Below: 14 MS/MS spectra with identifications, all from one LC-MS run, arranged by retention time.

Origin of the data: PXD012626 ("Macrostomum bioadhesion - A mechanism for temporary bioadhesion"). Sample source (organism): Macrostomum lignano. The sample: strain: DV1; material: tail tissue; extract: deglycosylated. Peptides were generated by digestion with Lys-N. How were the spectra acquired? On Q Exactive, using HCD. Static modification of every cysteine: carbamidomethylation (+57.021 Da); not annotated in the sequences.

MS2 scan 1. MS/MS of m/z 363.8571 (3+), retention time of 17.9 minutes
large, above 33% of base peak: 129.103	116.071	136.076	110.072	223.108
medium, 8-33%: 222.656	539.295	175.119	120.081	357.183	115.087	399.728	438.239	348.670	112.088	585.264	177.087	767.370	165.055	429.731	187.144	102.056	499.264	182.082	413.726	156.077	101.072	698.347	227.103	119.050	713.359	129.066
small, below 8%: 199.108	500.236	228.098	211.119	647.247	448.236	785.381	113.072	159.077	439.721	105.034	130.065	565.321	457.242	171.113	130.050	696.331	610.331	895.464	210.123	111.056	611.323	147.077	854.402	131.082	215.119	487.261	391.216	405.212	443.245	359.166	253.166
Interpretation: KSDRPELSSA
ID confidence: fairly high
Chemical formula: C44H76N14O18
Explained intensity: 15%
Ions assigned:
177.09 → y2
487.26 → b4
713.36 → b6
357.18 → b6(2+)
413.73 → b7(2+)
457.24 → b8(2+)
159.08 → y2-H2O
199.11 → b2-NH3
696.33 → b6-NH3
348.67 → b6-NH3(2+)
405.21 → b7-NH3(2+)
895.46 → b8-H2O
448.24 → b8-H2O(2+)
102.06 → immonium E
112.09 → immonium R-NH3

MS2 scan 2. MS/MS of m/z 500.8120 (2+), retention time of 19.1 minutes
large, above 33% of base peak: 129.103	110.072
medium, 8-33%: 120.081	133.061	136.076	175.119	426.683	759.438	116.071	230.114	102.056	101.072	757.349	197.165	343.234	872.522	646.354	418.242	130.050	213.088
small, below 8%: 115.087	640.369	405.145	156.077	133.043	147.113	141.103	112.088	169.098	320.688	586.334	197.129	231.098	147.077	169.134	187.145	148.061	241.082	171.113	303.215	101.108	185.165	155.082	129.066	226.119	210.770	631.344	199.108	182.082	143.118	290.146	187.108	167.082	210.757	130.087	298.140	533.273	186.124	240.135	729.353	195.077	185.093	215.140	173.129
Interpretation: KLIIDDRK
ID confidence: fairly high
Chemical formula: C44H81N13O13
Explained intensity: 31%
Ions assigned:
147.11 → y1
303.22 → y2
418.24 → y3
533.27 → y4
646.35 → y5
759.44 → y6
872.52 → y7
129.10 → y1-H2O
130.09 → y1-NH3
101.11 → a1
112.09 → immonium R-NH3

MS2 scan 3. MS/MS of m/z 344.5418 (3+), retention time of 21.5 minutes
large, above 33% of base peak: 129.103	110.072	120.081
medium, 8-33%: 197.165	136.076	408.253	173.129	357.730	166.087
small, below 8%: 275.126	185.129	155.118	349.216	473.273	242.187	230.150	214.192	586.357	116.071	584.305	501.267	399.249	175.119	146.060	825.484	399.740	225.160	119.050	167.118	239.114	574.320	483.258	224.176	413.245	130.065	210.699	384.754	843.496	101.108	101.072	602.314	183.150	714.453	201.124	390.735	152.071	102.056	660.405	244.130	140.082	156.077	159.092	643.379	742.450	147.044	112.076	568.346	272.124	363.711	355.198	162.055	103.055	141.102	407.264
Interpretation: KITKDGVTVA
ID confidence: fairly high
Chemical formula: C45H82N12O15
Explained intensity: 11%
Ions assigned:
242.19 → b2
586.36 → b5
643.38 → b6
742.45 → b7
843.50 → b8
224.18 → b2-H2O
225.16 → b2-NH3
568.35 → b5-H2O
825.48 → b8-H2O
413.25 → b8-H2O(2+)
101.11 → a1
214.19 → a2
714.45 → a7

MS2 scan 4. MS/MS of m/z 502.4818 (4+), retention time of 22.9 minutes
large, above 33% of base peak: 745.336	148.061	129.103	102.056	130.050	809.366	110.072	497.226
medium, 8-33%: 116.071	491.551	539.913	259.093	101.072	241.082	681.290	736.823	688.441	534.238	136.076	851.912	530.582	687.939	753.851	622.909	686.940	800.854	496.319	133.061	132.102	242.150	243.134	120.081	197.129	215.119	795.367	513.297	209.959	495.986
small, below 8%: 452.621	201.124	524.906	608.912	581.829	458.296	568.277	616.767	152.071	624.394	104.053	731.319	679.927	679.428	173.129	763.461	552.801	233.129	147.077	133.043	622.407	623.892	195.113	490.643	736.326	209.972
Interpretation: KENERCQRCIDQLEE
ID confidence: fairly high
Chemical formula: C78H131N27O31S2
Explained intensity: 48%
Ions assigned:
148.06 → y1
753.85 → y11(2+)
745.34 → b11(2+)
497.23 → b11(3+)
809.37 → b12(2+)
539.91 → b12(3+)
130.05 → y1-H2O
259.09 → y2-H2O
736.33 → b11-H2O(2+)
736.82 → b11-NH3(2+)
800.85 → b12-NH3(2+)
101.07 → immonium Q
102.06 → immonium E
133.04 → immonium C(cam)

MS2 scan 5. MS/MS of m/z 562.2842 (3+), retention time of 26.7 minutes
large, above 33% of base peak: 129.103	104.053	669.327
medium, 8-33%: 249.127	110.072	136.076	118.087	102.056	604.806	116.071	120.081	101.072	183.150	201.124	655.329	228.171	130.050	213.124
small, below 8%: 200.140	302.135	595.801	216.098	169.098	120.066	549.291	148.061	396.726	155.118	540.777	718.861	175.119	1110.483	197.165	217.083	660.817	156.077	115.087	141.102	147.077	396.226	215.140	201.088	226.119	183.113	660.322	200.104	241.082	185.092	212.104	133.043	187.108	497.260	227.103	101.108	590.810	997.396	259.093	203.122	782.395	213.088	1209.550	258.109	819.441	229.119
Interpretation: KVLASNAGHDSQEVMV
ID confidence: fairly high
Chemical formula: C70H117N21O25S
Explained intensity: 38%
Ions assigned:
118.09 → y1
249.13 → y2
228.17 → b2
497.26 → b10(2+)
540.78 → b11(2+)
604.81 → b12(2+)
669.33 → b13(2+)
718.86 → b14(2+)
595.80 → b12-H2O(2+)
660.32 → b13-H2O(2+)
660.82 → b13-NH3(2+)
101.11 → a1
101.07 → immonium Q
102.06 → immonium E
104.05 → immonium M
110.07 → immonium H

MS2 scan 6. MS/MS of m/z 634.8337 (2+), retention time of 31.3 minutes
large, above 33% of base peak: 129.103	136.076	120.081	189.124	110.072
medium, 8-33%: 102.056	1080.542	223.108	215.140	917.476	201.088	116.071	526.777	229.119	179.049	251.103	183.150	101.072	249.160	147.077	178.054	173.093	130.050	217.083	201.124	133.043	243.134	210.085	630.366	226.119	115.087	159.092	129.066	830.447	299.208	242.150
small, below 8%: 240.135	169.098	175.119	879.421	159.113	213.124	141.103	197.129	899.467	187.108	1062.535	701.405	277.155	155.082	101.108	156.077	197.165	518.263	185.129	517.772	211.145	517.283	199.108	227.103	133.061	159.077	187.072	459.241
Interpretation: KMKEIAESYLG
ID confidence: high
Chemical formula: C56H93N13O18S
Explained intensity: 28%
Ions assigned:
189.12 → y2
517.28 → b4
630.37 → b5
701.41 → b6
830.45 → b7
917.48 → b8
459.24 → b8(2+)
1080.54 → b9
899.47 → b8-H2O
1062.54 → b9-H2O
101.11 → a1
102.06 → immonium E
136.08 → immonium Y

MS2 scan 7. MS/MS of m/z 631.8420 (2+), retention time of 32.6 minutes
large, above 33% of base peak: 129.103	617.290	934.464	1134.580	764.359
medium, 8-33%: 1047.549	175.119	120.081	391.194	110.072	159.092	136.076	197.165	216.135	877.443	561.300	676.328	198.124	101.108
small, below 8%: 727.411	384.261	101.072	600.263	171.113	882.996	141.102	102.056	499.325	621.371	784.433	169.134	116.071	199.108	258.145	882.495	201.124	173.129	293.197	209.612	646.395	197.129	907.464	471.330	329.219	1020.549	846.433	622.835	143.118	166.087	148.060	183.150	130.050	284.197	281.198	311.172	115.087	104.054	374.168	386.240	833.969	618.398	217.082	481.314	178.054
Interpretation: KSLGLFPESER
ID confidence: high
Chemical formula: C56H91N15O18
Explained intensity: 55%
Protein's organism: Macrostomum lignano
Ions assigned:
175.12 → y1
391.19 → y3
617.29 → y5
764.36 → y6
877.44 → y7
934.46 → y8
1047.55 → y9
1134.58 → y10
216.14 → b2
329.22 → b3
386.24 → b4
499.33 → b5
646.40 → b6
374.17 → y3-NH3
600.26 → y5-NH3
198.12 → b2-H2O
199.11 → b2-NH3
481.31 → b5-H2O
101.11 → a1
471.33 → a5
618.40 → a6
622.84 → precursor-H2O(2+)
143.12 → int LG-CO
171.11 → int LG
173.13 → int SL-CO
201.12 → int SL
217.08 → int ES
258.15 → int SLG
284.20 → int LGL
102.06 → immonium E
120.08 → immonium F

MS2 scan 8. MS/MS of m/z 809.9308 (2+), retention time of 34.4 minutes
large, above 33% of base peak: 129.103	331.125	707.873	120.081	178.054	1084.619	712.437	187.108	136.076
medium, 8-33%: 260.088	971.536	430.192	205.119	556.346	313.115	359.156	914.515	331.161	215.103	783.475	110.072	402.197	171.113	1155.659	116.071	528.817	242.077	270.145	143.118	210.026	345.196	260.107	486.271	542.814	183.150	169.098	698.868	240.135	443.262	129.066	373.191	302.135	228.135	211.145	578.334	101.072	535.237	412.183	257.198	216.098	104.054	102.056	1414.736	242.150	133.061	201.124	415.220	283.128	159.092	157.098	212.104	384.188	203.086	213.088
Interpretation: KKADIGVAMGIAGSDVS
ID confidence: high
Chemical formula: C68H119N19O24S
Explained intensity: 48%
Ions assigned:
205.12 → y2
535.24 → y6
257.20 → b2
443.26 → b4
556.35 → b5
712.44 → b7
783.48 → b8
914.52 → b9
971.54 → b10
486.27 → b10(2+)
1084.62 → b11
542.81 → b11(2+)
1155.66 → b12
578.33 → b12(2+)
1414.74 → b15
707.87 → b15(2+)
187.11 → y2-H2O
302.14 → y3-H2O
698.87 → b15-H2O(2+)
216.10 → int AGS
228.14 → int GVA
242.08 → int GSD-H2O
242.15 → int GIA
260.09 → int GSD
260.11 → int AMG
331.13 → int AGSD
359.16 → int GSDV
373.19 → int AMGI
104.05 → immonium M

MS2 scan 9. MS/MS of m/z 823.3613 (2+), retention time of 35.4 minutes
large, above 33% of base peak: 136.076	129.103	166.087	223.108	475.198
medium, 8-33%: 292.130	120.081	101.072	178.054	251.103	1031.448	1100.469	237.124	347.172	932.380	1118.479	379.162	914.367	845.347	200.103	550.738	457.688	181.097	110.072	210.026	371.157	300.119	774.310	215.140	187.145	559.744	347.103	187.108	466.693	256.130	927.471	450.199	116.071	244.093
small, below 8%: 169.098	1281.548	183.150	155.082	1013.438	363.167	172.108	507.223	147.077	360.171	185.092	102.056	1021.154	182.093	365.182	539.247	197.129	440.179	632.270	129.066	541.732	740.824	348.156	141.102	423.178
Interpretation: KCADPSDASVSYQAF
ID confidence: high
Chemical formula: C70H104N18O26S
Explained intensity: 74%
Ions assigned:
166.09 → y1
237.12 → y2
365.18 → y3
360.17 → b3
475.20 → b4
774.31 → b7
845.35 → b8
423.18 → b8(2+)
932.38 → b9
466.69 → b9(2+)
1031.45 → b10
1118.48 → b11
559.74 → b11(2+)
1281.55 → b12
740.82 → b14(2+)
347.17 → y3-H2O
348.16 → y3-NH3
914.37 → b9-H2O
457.69 → b9-H2O(2+)
1013.44 → b10-H2O
507.22 → b10-H2O(2+)
1100.47 → b11-H2O
550.74 → b11-H2O(2+)
632.27 → b12-H2O(2+)
169.10 → int SV-H2O
172.11 → int QA-CO
185.09 → int PS
187.11 → int SV
200.10 → int QA
223.11 → int SY-CO
251.10 → int SY
292.13 → int YQ
300.12 → int DPS
347.10 → int CAD
363.17 → int YQA
371.16 → int ADPS
379.16 → int SYQ
450.20 → int SYQA
101.07 → immonium Q
120.08 → immonium F
136.08 → immonium Y

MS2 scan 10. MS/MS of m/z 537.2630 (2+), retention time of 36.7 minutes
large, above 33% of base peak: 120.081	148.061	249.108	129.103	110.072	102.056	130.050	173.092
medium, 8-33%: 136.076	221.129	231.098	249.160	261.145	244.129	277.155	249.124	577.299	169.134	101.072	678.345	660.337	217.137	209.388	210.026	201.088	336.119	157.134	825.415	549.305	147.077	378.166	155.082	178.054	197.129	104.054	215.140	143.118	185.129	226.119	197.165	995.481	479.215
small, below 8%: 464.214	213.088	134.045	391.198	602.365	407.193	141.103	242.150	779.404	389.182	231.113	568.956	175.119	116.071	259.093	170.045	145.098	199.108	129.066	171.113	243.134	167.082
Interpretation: KDYGITFTE
ID confidence: high
Chemical formula: C49H72N10O17
Explained intensity: 54%
Protein's organism: Macrostomum lignano
Ions assigned:
148.06 → y1
249.11 → y2
244.13 → b2
407.19 → b3
464.21 → b4
577.30 → b5
678.35 → b6
825.42 → b7
130.05 → y1-H2O
231.10 → y2-H2O
378.17 → y3-H2O
479.22 → y4-H2O
226.12 → b2-H2O
389.18 → b3-H2O
660.34 → b6-H2O
549.31 → a5
143.12 → int GI-CO
171.11 → int GI
197.13 → int IT-H2O
215.14 → int IT
221.13 → int TF-CO
231.11 → int TF-H2O
249.12 → int TF
336.12 → int DYG
102.06 → immonium E
120.08 → immonium F
136.08 → immonium Y

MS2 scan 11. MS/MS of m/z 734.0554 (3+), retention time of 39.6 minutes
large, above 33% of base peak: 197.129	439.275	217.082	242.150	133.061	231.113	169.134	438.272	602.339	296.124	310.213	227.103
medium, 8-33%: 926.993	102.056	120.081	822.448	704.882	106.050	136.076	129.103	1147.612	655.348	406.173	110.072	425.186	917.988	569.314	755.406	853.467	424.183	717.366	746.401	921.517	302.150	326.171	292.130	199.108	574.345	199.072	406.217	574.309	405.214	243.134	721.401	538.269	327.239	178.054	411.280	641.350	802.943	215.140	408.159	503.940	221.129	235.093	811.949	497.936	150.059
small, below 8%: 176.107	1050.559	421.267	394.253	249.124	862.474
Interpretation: KSSQRTIEELHVTITEIES
ID confidence: fairly high
Chemical formula: C93H158N26O35
Explained intensity: 25%
Ions assigned:
106.05 → y1
235.09 → y2
655.35 → b11(2+)
704.88 → b12(2+)
755.41 → b13(2+)
811.95 → b14(2+)
862.47 → b15(2+)
926.99 → b16(2+)
217.08 → y2-H2O
199.11 → b2-NH3
569.31 → b5-H2O
746.40 → b13-H2O(2+)
802.94 → b14-H2O(2+)
853.47 → b15-H2O(2+)
917.99 → b16-H2O(2+)
102.06 → immonium E
110.07 → immonium H

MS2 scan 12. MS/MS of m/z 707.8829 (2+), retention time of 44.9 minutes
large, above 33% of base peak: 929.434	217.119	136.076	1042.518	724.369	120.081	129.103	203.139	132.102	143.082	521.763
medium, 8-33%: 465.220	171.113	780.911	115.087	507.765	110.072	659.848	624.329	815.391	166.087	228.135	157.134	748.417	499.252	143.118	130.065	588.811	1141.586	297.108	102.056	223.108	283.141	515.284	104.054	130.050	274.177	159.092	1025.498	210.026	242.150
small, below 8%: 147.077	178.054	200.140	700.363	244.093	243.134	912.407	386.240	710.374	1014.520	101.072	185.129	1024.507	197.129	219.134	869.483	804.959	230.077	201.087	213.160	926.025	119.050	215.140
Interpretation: KSVAENADNIVAAL
ID confidence: high
Chemical formula: C60H103N17O22
Explained intensity: 35%
Ions assigned:
132.10 → y1
203.14 → y2
274.18 → y3
386.24 → b4
515.28 → b5
700.36 → b7
815.39 → b8
929.43 → b9
465.22 → b9(2+)
1042.52 → b10
521.76 → b10(2+)
1141.59 → b11
185.13 → y2-H2O
912.41 → b9-NH3
1024.51 → b10-H2O
1025.50 → b10-NH3
1014.52 → a10
242.15 → int VAA
102.06 → immonium E

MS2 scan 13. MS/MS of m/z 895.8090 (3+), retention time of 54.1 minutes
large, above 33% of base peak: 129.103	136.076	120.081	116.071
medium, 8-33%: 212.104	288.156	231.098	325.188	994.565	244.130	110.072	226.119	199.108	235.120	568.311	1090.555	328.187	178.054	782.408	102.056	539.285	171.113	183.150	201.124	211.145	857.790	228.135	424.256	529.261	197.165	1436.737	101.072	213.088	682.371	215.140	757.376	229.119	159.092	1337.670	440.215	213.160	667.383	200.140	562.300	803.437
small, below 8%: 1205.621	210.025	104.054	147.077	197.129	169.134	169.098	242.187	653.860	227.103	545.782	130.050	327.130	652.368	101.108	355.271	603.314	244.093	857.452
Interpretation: KDPNIVDLVLNSATPHVIDGKEVDP
ID confidence: fairly high
Chemical formula: C118H193N31O40
Explained intensity: 38%
Ions assigned:
116.07 → y1
231.10 → y2
1205.62 → y11
603.31 → y11(2+)
244.13 → b2
568.31 → b5
667.38 → b6
782.41 → b7
994.57 → b9
213.09 → y2-H2O
1090.56 → y10-H2O
545.78 → y10-H2O(2+)
226.12 → b2-H2O
227.10 → b2-NH3
325.19 → b6-H2O(2+)
101.11 → a1
327.13 → int DPN
328.19 → int IVD
424.26 → int PNIV
440.22 → int DPNI
539.29 → int PNIVD
562.30 → int PHVID
652.37 → int PNIVDL
102.06 → immonium E
110.07 → immonium H

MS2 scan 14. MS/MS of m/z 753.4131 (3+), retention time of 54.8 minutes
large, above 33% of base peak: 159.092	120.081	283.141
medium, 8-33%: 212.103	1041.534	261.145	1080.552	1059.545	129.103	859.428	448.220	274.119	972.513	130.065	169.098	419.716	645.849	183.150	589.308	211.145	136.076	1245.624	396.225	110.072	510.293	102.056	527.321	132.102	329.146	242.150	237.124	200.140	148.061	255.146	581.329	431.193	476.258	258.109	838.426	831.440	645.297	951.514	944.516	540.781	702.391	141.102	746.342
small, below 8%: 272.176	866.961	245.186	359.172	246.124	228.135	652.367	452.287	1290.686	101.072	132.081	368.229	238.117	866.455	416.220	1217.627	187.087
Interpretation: KCVHLEALEPLLQEAPANIL
ID confidence: fairly high
Chemical formula: C101H168N26O30S
Explained intensity: 22%
Ions assigned:
132.10 → y1
245.19 → y2
527.32 → y5
838.43 → b7
419.72 → b7(2+)
951.51 → b8
476.26 → b8(2+)
1080.55 → b9
540.78 → b9(2+)
589.31 → b10(2+)
1290.69 → b11
645.85 → b11(2+)
702.39 → b12(2+)
866.46 → b15(2+)
510.29 → y5-NH3
581.33 → y6-NH3
101.07 → immonium Q
102.06 → immonium E
110.07 → immonium H
866.96 → b15(2+)+i